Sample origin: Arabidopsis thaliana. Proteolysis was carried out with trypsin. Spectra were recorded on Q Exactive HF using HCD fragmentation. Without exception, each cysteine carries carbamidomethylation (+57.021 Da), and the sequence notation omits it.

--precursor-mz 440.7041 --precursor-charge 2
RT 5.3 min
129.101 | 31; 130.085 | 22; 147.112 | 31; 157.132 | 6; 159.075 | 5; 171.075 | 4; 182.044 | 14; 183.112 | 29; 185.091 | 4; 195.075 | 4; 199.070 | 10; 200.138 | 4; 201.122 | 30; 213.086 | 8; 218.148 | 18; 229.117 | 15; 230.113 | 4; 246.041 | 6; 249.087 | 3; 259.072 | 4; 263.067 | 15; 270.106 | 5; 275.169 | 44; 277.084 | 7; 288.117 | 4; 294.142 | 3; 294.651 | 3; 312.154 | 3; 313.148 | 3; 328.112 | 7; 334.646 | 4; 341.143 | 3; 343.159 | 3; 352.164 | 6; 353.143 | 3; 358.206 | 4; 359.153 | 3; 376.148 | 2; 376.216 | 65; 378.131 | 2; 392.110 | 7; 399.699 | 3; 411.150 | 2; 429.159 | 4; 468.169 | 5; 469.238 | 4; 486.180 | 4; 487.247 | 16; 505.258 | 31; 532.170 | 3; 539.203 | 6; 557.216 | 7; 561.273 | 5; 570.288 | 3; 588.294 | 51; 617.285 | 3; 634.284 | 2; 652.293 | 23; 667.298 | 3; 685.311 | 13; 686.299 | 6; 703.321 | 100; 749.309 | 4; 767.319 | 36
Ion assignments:
y1-H2O 129.10
y1-NH3 130.09
y1 147.11
internal TG 159.08
y2-H2O 200.14
a2 201.12
y2 218.15
b2 229.12
internal TGA 230.11
internal M[Oxidation]E-CO 249.09
internal M[Oxidation]E-H2O 259.07
internal DM[Oxidation] 263.07
internal ETG-H2O 270.11
y3 275.17
internal M[Oxidation]E 277.08
internal ETG 288.12
b3-CH4SO 312.15
y4-H2O 358.21
internal ETGA 359.15
b3 376.15
y4 376.22
internal M[Oxidation]ET 378.13
internal DM[Oxidation]E 392.11
y5-H2O 487.25
y5 505.26
y6-CH4SO 588.29
y6-H2O 634.28
y6 652.29
y7-CH4SO 703.32
y7-H2O 749.31
y7 767.32
What it could be:
1) LDM[Oxidation]ETGAK	90%
Modified residues: oxidation on M3
Molecular formula: C35H61N9O15S
Mass error: -8.1 ppm
Intensity explained: 75%
Order taken from the database: none